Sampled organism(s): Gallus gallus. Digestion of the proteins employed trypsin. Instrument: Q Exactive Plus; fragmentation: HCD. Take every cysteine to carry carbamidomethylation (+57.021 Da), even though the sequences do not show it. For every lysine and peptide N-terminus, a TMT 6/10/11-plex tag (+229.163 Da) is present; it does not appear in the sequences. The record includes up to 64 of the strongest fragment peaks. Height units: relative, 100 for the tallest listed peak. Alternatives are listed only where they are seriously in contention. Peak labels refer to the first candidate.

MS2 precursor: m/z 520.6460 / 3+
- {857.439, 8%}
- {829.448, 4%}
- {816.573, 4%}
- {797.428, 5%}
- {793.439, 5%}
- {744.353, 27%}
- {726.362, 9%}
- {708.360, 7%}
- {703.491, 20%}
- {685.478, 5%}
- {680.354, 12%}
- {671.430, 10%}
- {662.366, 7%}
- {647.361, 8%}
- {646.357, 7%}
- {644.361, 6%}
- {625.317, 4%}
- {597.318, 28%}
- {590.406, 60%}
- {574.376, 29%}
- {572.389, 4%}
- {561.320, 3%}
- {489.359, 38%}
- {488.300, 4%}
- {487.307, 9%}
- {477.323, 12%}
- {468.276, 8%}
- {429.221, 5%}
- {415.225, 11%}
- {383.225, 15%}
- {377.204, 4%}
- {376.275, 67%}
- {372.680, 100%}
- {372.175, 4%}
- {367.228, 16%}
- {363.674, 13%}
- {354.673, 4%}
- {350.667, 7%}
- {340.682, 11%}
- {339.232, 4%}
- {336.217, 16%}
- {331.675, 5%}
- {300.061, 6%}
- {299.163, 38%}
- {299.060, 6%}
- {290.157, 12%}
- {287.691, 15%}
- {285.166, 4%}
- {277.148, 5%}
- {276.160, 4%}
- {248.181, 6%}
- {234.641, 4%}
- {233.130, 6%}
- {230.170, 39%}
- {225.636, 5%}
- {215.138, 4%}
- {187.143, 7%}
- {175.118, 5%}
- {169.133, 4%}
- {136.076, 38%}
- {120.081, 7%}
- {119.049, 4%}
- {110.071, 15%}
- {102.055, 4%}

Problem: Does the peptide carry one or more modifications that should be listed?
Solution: Yes, the peptide carries oxidation on M4.

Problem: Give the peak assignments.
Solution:
m/z 376.275: y1
m/z 489.359: y2
m/z 590.406: y3
m/z 703.491: y4
m/z 816.573: y5
m/z 367.228: b1
m/z 468.276: b2
m/z 234.641: b2++
m/z 597.318: b3
m/z 299.163: b3++
m/z 744.353: b4
m/z 372.680: b4++
m/z 857.439: b5
m/z 429.221: b5++
m/z 685.478: y4-H2O
m/z 225.636: b2-H2O++
m/z 290.157: b3-H2O++
m/z 680.354: b4-CH4SO
m/z 363.674: b4-H2O++
m/z 793.439: b5-CH4SO
m/z 339.232: a1
m/z 187.143: int. LT-CO
m/z 215.138: int. LT
m/z 102.055: imm E
m/z 110.071: imm H
m/z 230.170: intact tag

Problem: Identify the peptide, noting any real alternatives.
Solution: HTEM(+15.99)ILTLK, probability 0.99

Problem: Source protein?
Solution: Lens epithelium-derived growth factor (PSIP1, Q5XXA9), residues 440 to 448.

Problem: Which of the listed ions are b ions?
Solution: b1, b2, b3, b4 and b5.

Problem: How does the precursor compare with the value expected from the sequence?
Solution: The theoretical m/z is 520.6459, which gives an error of +0.2 ppm.

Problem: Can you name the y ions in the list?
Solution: y1, y2, y3, y4 and y5.